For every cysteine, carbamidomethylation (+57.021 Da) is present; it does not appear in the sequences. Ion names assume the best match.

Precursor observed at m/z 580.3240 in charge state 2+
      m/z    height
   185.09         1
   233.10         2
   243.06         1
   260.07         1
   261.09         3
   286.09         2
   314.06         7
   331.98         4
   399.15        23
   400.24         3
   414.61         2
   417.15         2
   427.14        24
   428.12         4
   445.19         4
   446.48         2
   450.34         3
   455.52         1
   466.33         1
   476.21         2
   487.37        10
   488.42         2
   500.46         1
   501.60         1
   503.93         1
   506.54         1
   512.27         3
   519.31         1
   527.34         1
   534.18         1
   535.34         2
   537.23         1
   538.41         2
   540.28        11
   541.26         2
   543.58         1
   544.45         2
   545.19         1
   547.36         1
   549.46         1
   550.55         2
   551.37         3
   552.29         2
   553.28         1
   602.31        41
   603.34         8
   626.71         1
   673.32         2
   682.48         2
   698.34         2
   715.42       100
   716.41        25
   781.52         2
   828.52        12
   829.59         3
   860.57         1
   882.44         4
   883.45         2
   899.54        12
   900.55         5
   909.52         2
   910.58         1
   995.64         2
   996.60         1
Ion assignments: 487.37 y4 | 602.31 y5 +D | 715.42 y6 +I | 828.52 y7 +I | 899.54 y8 +A | 450.34 y8^2+ | 261.09 b2 +EM | 331.98 b3 +A | 445.19 b4 +I | 698.34 y6-17 | 314.06 b3-18 | 427.14 b4-18 | 540.28 b5-18 | 233.10 a2 | 417.15 a4 | 428.12 b4-18 isotope | 488.42 y4 isotope | 541.26 b5-18 isotope | 603.34 y5 isotope | 716.41 y6 isotope | 829.59 y7 isotope
Peptide call: EMAIIDNLLK
Conf.: firm, 99%
Intensity explained: 75%
Bonds covered: 5 of 9
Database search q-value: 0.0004
Neutral mass: 1158.633 Da
Termini: one end was not made by the enzyme
Order not shown by the fragments: E1-M2, N7-K10

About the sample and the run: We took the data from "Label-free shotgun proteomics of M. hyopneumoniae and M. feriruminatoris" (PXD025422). Species in the dataset: Mesomycoplasma hyopneumoniae 232 and Mycoplasma feriruminatoris. Experimental condition: strain: 232; material: cells; medium: Hayflick medium without glucose with 0.5% sodium pyruvate; time: 48 h growth. enzyme=trypsin. Spectra from LTQ Orbitrap Velos, fragmentation method CID. Low-resolution MS/MS; allow 0.5 m/z on fragment masses.